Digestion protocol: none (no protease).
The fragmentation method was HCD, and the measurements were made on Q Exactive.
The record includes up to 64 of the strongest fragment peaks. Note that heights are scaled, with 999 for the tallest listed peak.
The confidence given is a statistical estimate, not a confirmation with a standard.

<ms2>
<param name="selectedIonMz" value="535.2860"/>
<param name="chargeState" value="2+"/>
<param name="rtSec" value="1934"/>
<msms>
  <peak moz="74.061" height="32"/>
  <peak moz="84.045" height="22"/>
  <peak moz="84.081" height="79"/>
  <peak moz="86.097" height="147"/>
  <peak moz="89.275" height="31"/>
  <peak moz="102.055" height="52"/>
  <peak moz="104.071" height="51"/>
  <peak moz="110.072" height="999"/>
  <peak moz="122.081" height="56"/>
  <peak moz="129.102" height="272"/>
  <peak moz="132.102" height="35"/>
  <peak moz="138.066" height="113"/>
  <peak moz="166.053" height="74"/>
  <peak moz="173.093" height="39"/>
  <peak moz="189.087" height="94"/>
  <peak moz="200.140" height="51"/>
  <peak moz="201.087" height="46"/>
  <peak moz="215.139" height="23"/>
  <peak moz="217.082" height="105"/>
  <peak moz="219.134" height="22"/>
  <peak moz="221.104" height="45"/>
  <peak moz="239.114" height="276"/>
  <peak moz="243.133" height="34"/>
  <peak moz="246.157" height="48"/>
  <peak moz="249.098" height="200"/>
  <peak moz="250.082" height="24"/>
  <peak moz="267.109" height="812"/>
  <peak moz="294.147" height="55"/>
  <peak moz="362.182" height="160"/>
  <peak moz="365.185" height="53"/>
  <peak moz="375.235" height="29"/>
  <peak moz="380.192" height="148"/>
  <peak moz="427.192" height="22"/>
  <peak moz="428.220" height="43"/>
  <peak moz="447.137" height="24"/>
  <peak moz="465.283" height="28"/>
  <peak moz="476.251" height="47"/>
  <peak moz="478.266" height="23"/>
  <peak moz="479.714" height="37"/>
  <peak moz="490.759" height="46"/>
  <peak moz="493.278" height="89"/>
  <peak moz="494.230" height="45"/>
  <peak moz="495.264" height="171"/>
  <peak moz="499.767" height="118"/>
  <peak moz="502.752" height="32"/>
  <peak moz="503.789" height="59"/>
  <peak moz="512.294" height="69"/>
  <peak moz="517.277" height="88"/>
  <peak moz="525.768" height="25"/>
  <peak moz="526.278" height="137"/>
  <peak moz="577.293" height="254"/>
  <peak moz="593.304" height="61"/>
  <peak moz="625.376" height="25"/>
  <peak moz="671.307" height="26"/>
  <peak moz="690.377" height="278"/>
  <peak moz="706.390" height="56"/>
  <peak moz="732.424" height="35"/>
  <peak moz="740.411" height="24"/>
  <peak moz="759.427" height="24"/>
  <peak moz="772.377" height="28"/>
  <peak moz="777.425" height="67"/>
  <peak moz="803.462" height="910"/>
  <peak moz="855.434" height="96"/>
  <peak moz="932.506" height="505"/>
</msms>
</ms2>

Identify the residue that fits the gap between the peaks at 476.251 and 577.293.
The gap is 101.042, which matches threonine (T), residue mass 101.048.

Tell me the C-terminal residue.
A (alanine).

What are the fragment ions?
imm. T (74.061) | imm. E-H2O (84.045) | imm. L/I (86.097) | imm. E (102.055) | imm. H (110.072) | IT internal (215.139) | a2 (239.114) | EL internal (243.133) | y2 (246.157) | b2-H2O (249.098) | b2 (267.109) | b3-H2O (362.182) | b3 (380.192) | a4 (465.283) | y4 (476.251) | b8 2+ (490.759) | b4 (493.278) | precursor-H2O 2+ (526.278) | y5 (577.293) | y6 (690.377) | y7 (803.462) | y8 (932.506)

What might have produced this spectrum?
- HELITTERA, 99%
Another precursor seems to contribute: SEDDIHRSI (2+), giving y1 (132.102) | b2 (217.082) | y2 (219.134) | y3 (375.235) | b4 (447.137) | y4 (512.294) | y5 (625.376) | y7 (855.434)